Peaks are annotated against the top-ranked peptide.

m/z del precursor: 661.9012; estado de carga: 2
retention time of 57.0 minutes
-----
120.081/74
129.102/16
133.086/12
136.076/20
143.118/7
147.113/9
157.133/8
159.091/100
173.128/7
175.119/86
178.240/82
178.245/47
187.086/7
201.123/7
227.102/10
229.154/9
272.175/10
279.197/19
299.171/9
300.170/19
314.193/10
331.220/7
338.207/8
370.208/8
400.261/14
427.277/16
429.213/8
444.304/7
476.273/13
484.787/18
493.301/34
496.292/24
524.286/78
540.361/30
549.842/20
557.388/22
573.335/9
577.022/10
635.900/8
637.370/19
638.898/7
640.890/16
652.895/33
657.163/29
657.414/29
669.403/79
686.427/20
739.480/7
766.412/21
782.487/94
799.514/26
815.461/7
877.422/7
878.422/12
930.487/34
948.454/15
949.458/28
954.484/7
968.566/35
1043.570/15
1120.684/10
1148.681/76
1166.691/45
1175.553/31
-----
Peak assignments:
y1 +R 175.119
y2 +R 331.220
y3 +L 444.304
y4 +L 557.388
y5 +E 686.427
y6 +L 799.514
y6²⁺ 400.261
y7²⁺ +W 493.301
y8²⁺ +L 549.842
b3 +(-17.03)-QLL 338.207
b4 +W 524.286
b5 +L 637.370
b6 +E 766.412
b9 +LLR 1148.681
y2-NH3 314.193
y3-NH3 427.277
y4-NH3 540.361
y5-NH3 669.403
y6-NH3 782.487
y7-NH3 968.566
y7-NH3²⁺ 484.787
a4 496.292
a9 1120.684
precursor-H2O²⁺ 652.895
int LW-CO 272.175
int LW 300.170
int WLE 429.213
immonium W 159.091
Leading candidate: (-17.03)-QLLWLELLRR, probability 0.99
PTMs: cyclisation to pyroglutamate on the N-terminus | Molecular formula: C63H103N17O14 | Explained intensity: 58% | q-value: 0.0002 | Protein: Proline dehydrogenase 1, mitochondrial (PRODH, O43272) | Location: 580-589 | Observed mass: 1321.788 Da

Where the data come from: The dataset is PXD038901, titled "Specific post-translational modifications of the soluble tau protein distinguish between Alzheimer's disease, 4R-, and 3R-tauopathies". Organism(s): Homo sapiens. Sample conditions: material: post mortem brain cortex. Proteins were digested with trypsin. The instrument in this experiment was Orbitrap Fusion Lumos; ions were fragmented by HCD.